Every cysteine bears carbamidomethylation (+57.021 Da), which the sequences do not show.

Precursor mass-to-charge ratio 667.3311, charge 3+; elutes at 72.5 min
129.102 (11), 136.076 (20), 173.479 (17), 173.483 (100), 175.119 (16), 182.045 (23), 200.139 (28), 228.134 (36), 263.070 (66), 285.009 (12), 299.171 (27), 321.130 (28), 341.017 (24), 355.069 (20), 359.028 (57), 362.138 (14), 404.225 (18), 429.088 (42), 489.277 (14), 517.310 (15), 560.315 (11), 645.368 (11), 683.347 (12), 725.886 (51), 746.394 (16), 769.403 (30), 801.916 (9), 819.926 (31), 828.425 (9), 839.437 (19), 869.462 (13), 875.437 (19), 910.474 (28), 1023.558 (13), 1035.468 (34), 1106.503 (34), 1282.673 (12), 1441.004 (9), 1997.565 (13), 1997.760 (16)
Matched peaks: 175.12: y1 +R, 683.35: y5, 839.44: y7 +GV, 910.47: y8 +A, 1023.56: y9 +I, 1282.67: y12 +GTT, 725.89: y14^2+ +PA, 769.40: y15^2+ +S, 819.93: y16^2+ +T, 869.46: y17^2+ +V, 263.07: b2 +DM(+15.99), 362.14: b3 +V, 228.13: int(AGV)
Best match: DM(+15.99)VTSPAGTTIAGVHELER, 99%
Mods: oxidation on M2
Elemental formula: C83H138N24O31S
Monoisotopic mass: 1998.9681 Da
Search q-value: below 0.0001
Measured neutral mass: 1998.971 Da

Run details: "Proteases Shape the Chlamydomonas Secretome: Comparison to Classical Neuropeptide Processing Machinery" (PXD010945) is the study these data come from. Sample organism: Chlamydomonas reinhardtii. Digestion enzyme: trypsin. The fragmentation method was HCD, and the measurements were made on Orbitrap Fusion.